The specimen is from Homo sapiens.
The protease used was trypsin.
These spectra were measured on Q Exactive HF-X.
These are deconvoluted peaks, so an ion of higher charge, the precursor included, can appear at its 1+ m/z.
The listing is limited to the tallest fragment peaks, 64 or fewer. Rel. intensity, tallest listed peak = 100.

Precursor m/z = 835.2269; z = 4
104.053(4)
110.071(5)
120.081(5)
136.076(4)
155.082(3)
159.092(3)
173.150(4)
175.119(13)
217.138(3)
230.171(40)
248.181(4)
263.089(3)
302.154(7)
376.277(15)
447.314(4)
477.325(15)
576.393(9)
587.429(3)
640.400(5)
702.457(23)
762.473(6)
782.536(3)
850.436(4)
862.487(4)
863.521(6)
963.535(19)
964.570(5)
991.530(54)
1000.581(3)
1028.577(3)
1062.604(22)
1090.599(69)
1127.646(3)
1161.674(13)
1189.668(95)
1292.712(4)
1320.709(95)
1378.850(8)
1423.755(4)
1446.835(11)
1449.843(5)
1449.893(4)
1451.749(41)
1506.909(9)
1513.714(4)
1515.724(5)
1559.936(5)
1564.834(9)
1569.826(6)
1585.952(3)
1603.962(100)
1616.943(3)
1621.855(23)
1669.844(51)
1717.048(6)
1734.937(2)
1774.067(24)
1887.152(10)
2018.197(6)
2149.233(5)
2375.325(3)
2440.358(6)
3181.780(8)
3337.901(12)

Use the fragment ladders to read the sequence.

The uncharged mass of the precursor at m/z 835.2269 (4+) is 3336.878 Da.

y ladder, read from the C-terminal end, beginning with water plus a proton (19.018):
y1 376.277: +357.259 = K(+229.16)
y2 477.325: +101.048 = T
y3 576.393: +99.068 = V
y4 762.473: +186.080 = W
y5 863.521: +101.048 = T
y6 964.570: +101.049 = T
y8 1378.850: +414.280 = a mass that would fit G + K(+229.16)
y9 1449.893: +71.043 = A
y10 1506.909: +57.016 = G
y11 1603.962: +97.053 = P
y12 1717.048: +113.086 = L/I
y13 1774.067: +57.019 = G
y14 1887.152: +113.085 = L/I
y15 2018.197: +131.045 = M
y16 2149.233: +131.036 = M
Delta (MH+ - last y): 1188.65 = a stretch that the mass alone does not identify

The b ions, taken from the N-terminus, build up from a proton (1.007):
b1 587.429: +586.422 = K(+229.16) with the terminal +229.16
b2 702.457: +115.028 = D
b3 862.487: +160.030 = C(+57.02)
b4 991.530: +129.043 = E
b5 1090.599: +99.069 = V
b6 1189.668: +99.069 = V
b7 1320.709: +131.041 = M
b8 1451.749: +131.040 = M
b9 1564.834: +113.085 = L/I
b10 1621.855: +57.021 = G
b11 1734.937: +113.082 = L/I

Combined: (tmt)-K(tmt)DC(cam)EVVMMLGLPGA<gap 414.280>TTWVTK(tmt). These steps give only the mass of each gap. L = Leu or Ile.

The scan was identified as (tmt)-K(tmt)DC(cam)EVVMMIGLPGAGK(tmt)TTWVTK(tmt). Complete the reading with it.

The gap of 414.280 is GK(tmt), calculated 414.279.
Whole peptide: calculated 3336.878 Da, measured 3336.878.

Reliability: confident
Annotated peaks: imm(M) at 104.053, int(PG) at 155.082, imm(W) at 159.092, cleaved tag at 230.171, int(MM) at 263.089, int(MIG) at 302.154, y1 at 376.277, y2 at 477.325, y3 at 576.393, b1 at 587.429, int(PGAGK(tmt)) at 640.400, b2 at 702.457, y4 at 762.473, b3 at 862.487, y5 at 863.521, a4 at 963.535, y6 at 964.570, b4 at 991.530, a5 at 1062.604, b5 at 1090.599, a6 at 1161.674, b6 at 1189.668, a7 at 1292.712, b7 at 1320.709, y8 at 1378.850, a8 at 1423.755, y9 at 1449.893, b8 at 1451.749, y10 at 1506.909, b9 at 1564.834, y11-H2O at 1585.952, y11 at 1603.962, b10 at 1621.855, y12 at 1717.048, b11 at 1734.937, y13 at 1774.067, y14 at 1887.152, y15 at 2018.197, y16 at 2149.233, precursor at 3337.901